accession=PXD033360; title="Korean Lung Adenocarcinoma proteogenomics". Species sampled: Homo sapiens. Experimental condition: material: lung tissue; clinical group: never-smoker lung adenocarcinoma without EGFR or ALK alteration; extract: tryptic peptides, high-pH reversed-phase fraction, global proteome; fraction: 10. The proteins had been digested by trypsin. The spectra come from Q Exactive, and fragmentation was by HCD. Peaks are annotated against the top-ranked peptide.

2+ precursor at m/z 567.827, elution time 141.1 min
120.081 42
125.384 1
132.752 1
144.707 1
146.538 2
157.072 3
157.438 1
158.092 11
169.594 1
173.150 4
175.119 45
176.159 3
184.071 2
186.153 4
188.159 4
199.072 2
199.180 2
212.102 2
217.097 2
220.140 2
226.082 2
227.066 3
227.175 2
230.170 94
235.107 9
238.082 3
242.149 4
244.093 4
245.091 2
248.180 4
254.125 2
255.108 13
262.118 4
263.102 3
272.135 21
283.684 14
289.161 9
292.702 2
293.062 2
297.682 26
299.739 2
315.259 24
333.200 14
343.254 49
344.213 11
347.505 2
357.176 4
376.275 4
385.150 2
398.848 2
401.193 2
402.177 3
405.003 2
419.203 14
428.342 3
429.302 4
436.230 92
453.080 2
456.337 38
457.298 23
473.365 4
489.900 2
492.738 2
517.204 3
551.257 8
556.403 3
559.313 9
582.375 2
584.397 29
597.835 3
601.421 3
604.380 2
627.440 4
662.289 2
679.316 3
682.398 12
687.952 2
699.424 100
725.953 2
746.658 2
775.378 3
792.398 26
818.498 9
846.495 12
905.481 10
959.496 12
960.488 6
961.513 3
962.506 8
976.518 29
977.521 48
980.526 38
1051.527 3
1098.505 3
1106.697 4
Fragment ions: y1 175.119 | y2 289.161 | y3 436.230 | y4 551.257 | y5 679.316 | y6 792.398 | b1 343.254 | b2 456.337 | b3 584.397 | b4 699.424 | b5 846.495 | y1-NH3 158.092 | y2-NH3 272.135 | y3-NH3 419.203 | y5-NH3 662.289 | y6-NH3 775.378 | b4-NH3 682.398 | a1 315.259 | a2 428.342 | a3 556.403 | a5 818.498 | prec-NH3²⁺ 559.313 | DF-CO internal 235.107 | LQ internal 242.149 | QD internal 244.093 | FN internal 262.118 | DF internal 263.102 | LQD internal 357.176 | immonium F 120.081 | whole tag 230.170
Likeliest peptide: [TMT6plex]-LLQDFNR (prob. 99%)
Calculated mass: 1133.6396 Da | Explained intensity: 65% | Source protein: DNA-dependent protein kinase catalytic subunit (PRKDC, P78527) | Location: 2836-2842 | Protein's organism: Homo sapiens